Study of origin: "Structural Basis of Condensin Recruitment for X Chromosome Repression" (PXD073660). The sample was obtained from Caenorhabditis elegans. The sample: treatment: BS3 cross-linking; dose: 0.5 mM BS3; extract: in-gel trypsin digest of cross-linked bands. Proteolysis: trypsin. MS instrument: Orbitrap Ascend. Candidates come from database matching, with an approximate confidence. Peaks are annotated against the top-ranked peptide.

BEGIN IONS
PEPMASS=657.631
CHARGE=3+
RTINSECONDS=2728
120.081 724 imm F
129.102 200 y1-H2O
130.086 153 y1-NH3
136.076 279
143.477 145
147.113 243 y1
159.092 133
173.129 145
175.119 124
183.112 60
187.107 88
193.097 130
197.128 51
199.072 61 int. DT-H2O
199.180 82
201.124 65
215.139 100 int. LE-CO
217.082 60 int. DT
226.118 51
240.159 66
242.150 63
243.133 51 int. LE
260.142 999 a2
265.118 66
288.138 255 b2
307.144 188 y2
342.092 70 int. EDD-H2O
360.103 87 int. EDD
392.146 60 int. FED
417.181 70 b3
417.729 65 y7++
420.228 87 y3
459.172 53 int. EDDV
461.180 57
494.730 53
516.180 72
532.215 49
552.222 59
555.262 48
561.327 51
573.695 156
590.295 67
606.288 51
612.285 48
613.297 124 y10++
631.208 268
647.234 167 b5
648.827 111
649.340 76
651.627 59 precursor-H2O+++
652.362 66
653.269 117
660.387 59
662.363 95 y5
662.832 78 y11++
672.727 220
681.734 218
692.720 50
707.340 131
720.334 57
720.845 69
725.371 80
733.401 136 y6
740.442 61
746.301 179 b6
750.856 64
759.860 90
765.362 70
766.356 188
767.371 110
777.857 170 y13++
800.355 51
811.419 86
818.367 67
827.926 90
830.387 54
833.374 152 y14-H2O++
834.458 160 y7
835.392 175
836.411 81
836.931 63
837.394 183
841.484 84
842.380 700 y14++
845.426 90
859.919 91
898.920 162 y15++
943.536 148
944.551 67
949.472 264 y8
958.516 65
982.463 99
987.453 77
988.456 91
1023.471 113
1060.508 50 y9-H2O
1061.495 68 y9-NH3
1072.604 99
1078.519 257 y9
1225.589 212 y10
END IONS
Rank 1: [Carbamyl]-MLEDDVFEDTANKIC[Carbamidomethyl]K
Confidence in the match: very likely
Backbone bonds with an ion: 13 of 15; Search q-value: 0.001; Protein's organism: Caenorhabditis elegans; Precursor neutral mass: 1969.871 Da